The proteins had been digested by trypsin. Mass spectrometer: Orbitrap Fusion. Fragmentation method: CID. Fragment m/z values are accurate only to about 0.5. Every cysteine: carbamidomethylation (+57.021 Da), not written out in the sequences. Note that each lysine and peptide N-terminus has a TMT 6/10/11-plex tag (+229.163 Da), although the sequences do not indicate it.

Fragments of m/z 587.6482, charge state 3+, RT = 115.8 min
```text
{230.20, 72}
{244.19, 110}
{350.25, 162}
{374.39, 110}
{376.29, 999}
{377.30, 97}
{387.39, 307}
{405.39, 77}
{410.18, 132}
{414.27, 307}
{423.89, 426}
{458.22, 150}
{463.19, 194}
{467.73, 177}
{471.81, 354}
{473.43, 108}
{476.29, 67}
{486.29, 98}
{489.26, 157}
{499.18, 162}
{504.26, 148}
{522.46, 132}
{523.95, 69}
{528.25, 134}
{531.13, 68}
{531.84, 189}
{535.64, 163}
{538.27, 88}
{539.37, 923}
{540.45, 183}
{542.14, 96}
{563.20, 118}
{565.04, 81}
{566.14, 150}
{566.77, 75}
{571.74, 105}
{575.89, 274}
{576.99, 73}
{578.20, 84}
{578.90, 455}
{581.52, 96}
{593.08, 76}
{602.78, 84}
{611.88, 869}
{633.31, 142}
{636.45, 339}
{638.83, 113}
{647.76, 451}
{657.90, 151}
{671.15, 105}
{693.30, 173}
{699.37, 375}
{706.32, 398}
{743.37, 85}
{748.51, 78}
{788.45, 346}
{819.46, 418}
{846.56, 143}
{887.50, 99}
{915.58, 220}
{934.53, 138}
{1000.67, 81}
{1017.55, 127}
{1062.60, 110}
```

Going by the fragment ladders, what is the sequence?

The precursor appears at m/z 587.6482 with charge 3+; its neutral mass is 1759.923 Da.

y series | from C-terminus | start H2O + H+ (19.018):
y1 376.29: +357.27 = K(+229.16)
y2 539.37: +163.08 = Y
y3 699.37: +160.00 = C(+57.02)
Last y ion to whole peptide (MH+): 1061.56 = a gap that this step does not resolve

b series read N-terminus first; origin at a proton (1.007):
b? 706.32: +705.31 = a gap that this step does not resolve
b? 819.46: +113.14 = L/I
b? 934.53: +115.07 = D
b? 1062.60: +128.07 = Q
The last b ion falls 680.32 short of MH+ minus water, which corresponds to a gap that this step does not resolve

Together the steps give <705.31>LDQCYK, with each open stretch written as its mass. I and L are not distinguished.

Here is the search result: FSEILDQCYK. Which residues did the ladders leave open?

The gap of 705.31 is (tmt)-FSEI, calculated 705.390.
Peptide mass: 1759.922 Da (calculated).

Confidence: 99%
Fragment annotation: 376.29 is y1; 539.37 is y2; 699.37 is y3; 350.25 is y3^2; 414.27 is y4^2; 471.81 is y5^2; 528.25 is y6^2; 706.32 is b4; 819.46 is b5; 410.18 is b5^2; 934.53 is b6; 467.73 is b6^2; 1062.60 is b7; 531.84 is b7^2; 611.88 is b8^2; 602.78 is b8-H2O^2; 693.30 is b9^2 or y9^2; 540.45 is y2 13C